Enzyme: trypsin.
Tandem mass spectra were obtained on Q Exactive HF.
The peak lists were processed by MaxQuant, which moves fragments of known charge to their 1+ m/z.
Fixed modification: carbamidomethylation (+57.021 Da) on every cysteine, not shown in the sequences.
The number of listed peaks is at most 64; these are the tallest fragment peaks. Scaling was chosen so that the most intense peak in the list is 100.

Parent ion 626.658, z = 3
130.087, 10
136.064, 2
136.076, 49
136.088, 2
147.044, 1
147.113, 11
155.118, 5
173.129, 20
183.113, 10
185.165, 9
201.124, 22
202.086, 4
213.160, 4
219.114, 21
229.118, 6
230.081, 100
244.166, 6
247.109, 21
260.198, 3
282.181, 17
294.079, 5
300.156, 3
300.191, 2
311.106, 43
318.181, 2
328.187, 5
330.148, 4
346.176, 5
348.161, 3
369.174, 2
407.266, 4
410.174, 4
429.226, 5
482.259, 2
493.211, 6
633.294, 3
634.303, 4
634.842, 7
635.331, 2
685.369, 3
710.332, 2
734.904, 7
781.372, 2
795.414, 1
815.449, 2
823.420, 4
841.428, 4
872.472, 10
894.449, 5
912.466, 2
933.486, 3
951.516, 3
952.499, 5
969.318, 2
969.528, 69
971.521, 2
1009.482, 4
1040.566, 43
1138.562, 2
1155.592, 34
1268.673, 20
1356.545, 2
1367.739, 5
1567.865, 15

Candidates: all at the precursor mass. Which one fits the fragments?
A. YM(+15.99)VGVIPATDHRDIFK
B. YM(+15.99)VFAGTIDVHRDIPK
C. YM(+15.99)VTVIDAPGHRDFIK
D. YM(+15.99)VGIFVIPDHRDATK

Candidate C, YM(+15.99)VTVIDAPGHRDFIK.

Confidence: secure
Assignments:
147.113	y1+ +K
260.198	y2+ +I
407.266	y3+ +F
815.449	y6+ +HRD
872.472	y7+ +G
969.528	y8+ +P
1040.566	y9+ +A
1155.592	y10+ +D
1268.673	y11+ +I
634.842	y11++
1367.739	y12+ +V
734.904	y13++ +T
1567.865	y14+ +V
311.106	b2+ +YM(+15.99)
410.174	b3+ +V
130.087	y1-NH3+
951.516	y8-H2O+
952.499	y8-NH3+
1138.562	y10-NH3+
247.109	b2-CH4SO+
346.176	b3-CH4SO+
493.211	b4-H2O+
173.129	internal VT-CO
183.113	internal VT-H2O
185.165	internal VI-CO
201.124	internal VT
213.160	internal VI
229.118	internal ID
282.181	internal VTV-H2O
300.156	internal IDA
300.191	internal VTV
328.187	internal VID
330.148	internal M(+15.99)VT-H2O
348.161	internal M(+15.99)VT
136.076	immonium Y